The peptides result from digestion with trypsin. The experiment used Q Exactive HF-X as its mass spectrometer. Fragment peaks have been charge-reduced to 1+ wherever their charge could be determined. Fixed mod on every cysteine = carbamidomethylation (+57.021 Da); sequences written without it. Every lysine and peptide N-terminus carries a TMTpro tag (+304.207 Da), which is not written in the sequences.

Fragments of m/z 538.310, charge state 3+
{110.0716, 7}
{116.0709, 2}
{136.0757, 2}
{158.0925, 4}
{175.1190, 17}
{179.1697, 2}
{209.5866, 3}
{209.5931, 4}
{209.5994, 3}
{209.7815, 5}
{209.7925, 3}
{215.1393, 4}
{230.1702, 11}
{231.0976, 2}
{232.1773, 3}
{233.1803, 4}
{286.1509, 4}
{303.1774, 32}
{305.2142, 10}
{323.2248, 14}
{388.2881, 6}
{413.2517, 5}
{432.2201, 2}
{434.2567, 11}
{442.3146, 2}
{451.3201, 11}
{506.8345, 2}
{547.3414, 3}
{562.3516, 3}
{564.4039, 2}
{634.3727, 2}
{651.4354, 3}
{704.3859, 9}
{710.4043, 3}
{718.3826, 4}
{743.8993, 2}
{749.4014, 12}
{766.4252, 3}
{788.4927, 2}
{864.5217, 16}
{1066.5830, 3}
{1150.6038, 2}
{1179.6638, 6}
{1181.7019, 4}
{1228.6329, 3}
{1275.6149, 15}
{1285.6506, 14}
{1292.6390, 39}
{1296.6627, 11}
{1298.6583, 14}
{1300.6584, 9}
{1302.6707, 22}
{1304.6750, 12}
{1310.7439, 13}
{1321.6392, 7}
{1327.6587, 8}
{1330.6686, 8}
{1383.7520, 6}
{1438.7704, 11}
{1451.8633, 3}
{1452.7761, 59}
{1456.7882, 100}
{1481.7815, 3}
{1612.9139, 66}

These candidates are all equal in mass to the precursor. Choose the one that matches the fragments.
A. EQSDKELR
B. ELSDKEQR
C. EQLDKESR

B

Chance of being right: 0.99
Peak labels: 158.0925 = y1-NH3 | 175.1190 = y1 | 286.1509 = y2-NH3 | 303.1774 = y2 | 305.2142 = tag ion | 432.2201 = y3 | 434.2567 = b1 | 547.3414 = b2 | 634.3727 = b3 | 749.4014 = b4 | 864.5217 = y4 | 1066.5830 = y6 | 1179.6638 = y7 | 1181.7019 = b5 | 1310.7439 = b6 | 1612.9139 = precursor